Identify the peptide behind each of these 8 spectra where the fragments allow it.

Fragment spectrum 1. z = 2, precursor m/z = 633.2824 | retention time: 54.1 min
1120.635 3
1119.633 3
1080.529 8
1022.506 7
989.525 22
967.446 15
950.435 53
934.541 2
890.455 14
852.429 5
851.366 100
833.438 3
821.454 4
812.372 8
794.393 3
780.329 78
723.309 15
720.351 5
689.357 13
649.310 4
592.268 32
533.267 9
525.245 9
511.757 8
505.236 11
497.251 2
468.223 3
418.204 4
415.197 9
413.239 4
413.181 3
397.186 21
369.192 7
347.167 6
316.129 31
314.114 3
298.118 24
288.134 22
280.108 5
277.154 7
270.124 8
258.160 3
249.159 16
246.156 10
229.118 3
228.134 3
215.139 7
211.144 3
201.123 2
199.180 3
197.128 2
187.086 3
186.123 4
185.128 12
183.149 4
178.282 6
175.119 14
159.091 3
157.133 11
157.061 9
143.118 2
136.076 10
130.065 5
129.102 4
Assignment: unidentified
Observed mass: 1264.550 Da

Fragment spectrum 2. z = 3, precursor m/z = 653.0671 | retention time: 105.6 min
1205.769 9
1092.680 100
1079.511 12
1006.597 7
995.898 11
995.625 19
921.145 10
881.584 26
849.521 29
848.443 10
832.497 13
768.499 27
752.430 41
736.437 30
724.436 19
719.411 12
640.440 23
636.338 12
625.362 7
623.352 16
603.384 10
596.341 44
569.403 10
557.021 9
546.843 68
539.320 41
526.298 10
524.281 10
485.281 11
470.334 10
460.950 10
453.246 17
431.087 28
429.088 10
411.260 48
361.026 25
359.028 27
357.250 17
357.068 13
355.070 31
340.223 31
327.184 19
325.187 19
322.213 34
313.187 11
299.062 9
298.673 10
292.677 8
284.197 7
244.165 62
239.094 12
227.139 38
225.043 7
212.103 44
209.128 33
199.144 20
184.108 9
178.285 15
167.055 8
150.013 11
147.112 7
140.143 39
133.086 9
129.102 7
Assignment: no reliable match
Observed mass: 1956.179 Da

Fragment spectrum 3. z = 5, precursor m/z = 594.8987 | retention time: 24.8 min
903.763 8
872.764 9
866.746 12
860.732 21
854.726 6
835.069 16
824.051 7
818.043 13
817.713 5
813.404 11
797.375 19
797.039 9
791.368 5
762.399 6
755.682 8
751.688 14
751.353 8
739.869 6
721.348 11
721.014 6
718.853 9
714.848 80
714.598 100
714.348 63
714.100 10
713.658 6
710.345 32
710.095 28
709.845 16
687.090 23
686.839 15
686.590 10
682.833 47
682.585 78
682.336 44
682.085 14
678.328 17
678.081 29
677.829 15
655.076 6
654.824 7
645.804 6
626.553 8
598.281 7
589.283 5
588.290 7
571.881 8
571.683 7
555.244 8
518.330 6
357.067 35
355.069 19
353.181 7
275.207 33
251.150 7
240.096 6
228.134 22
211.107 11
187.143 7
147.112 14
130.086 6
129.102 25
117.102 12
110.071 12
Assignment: no reliable match
Observed mass: 2969.457 Da

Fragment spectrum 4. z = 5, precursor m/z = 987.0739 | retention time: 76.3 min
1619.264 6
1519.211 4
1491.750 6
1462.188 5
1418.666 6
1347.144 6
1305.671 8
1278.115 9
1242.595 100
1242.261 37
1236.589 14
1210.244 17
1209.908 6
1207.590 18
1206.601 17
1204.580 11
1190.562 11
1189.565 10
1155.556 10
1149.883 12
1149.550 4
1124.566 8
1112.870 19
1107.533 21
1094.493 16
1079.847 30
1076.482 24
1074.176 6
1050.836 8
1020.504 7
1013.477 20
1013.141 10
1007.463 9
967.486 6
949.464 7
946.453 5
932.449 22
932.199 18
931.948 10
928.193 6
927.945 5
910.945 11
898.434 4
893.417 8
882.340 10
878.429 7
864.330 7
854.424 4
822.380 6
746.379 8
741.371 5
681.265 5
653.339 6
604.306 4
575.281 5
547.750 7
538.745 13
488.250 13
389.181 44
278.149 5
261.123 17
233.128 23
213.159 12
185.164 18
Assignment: none found
Observed mass: 4930.333 Da

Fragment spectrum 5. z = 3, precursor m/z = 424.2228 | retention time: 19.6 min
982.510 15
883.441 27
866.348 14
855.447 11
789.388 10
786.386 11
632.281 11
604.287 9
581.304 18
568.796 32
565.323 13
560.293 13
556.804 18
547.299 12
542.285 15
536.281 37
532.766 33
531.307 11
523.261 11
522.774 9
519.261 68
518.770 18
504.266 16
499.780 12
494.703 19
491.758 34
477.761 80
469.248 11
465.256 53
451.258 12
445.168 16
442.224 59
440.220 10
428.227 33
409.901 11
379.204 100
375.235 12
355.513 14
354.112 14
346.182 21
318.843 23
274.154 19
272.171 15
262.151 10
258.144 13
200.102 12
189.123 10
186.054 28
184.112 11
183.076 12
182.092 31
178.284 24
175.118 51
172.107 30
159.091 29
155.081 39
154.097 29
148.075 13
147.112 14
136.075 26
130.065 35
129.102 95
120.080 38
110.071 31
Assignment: none found
Observed mass: 1269.647 Da

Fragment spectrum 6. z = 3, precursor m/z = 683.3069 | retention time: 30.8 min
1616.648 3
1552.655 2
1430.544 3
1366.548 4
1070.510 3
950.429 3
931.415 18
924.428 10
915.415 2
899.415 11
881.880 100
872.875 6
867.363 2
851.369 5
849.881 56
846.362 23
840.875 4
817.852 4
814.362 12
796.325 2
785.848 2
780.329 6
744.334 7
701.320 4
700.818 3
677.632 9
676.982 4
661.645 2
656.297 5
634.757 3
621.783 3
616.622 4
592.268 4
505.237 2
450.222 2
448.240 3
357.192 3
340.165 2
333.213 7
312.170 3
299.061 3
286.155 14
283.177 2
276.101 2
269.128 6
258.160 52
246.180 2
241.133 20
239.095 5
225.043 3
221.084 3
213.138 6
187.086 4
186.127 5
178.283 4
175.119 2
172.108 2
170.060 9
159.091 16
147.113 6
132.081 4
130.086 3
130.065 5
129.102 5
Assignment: no confident match
Observed mass: 2046.899 Da

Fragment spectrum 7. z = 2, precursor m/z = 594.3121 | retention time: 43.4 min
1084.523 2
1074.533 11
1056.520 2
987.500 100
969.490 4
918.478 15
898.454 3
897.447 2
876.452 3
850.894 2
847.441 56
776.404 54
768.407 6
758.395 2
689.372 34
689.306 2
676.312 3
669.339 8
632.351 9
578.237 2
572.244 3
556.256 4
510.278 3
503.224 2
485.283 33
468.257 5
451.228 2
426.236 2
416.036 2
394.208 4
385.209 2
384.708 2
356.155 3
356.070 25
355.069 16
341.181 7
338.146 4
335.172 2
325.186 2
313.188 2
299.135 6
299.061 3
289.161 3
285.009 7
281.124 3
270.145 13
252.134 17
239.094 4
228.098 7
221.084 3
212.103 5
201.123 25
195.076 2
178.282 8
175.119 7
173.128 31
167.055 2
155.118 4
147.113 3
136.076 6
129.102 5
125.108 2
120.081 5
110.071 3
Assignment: unassigned
Observed mass: 1186.610 Da

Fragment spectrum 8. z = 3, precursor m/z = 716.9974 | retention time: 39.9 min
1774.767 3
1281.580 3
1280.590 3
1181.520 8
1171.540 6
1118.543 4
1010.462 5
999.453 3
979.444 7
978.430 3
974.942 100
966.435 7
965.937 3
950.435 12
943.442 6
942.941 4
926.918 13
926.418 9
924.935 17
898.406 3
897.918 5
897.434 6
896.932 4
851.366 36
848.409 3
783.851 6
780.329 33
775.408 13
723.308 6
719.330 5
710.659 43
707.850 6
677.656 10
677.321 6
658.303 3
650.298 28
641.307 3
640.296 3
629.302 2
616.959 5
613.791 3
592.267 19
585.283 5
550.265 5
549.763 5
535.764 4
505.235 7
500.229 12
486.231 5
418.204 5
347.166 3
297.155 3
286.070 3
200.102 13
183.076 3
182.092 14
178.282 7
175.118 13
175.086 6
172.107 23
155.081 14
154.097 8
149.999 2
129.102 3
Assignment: no confident match
Observed mass: 2147.970 Da

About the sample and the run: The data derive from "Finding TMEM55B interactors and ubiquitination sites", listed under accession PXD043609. Organism of origin: Homo sapiens. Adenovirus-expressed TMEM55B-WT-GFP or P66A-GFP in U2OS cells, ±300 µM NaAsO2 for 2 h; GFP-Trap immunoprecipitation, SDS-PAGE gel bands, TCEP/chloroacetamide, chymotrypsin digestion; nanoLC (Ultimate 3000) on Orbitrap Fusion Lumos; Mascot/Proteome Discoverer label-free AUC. The sample: strain: U2OS; material: cells; genotype: overexpression of TMEM55B-GFP; extract: GFP immunoprecipitation, gel bands. Acquisition: HCD on Orbitrap Fusion Lumos.